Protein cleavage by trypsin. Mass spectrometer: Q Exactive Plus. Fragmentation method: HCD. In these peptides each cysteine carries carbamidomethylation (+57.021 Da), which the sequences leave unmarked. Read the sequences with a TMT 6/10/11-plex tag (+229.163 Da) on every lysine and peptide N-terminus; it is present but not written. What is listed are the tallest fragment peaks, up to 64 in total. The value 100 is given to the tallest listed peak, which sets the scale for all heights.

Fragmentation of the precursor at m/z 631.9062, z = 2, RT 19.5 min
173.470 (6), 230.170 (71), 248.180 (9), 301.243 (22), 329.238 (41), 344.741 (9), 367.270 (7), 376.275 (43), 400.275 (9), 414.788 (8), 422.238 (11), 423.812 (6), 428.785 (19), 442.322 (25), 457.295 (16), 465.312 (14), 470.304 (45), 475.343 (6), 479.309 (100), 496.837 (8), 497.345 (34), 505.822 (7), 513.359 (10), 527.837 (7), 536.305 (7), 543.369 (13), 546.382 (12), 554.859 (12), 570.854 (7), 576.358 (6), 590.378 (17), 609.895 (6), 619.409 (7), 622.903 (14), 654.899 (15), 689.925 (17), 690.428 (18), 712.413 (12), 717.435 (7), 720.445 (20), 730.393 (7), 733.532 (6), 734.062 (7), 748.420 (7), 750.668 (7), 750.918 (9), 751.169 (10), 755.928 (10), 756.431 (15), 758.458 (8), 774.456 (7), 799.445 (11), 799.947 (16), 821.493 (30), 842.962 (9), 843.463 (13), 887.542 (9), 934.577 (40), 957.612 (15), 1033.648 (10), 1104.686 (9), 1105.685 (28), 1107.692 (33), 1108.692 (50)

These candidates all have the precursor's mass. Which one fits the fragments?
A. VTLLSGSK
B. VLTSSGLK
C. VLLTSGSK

B
The number of matched b and y ions is 6 for A, 11 for B and 6 for C.

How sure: 0.99
Matched peaks:
376.275,y1
546.382,y3
720.445,y5
821.493,y6
934.577,y7
329.238,b1
442.322,b2
543.369,b3
717.435,b5
774.456,b6
887.542,b7
301.243,a1
622.903,prec-H2O^2
230.170,intact tag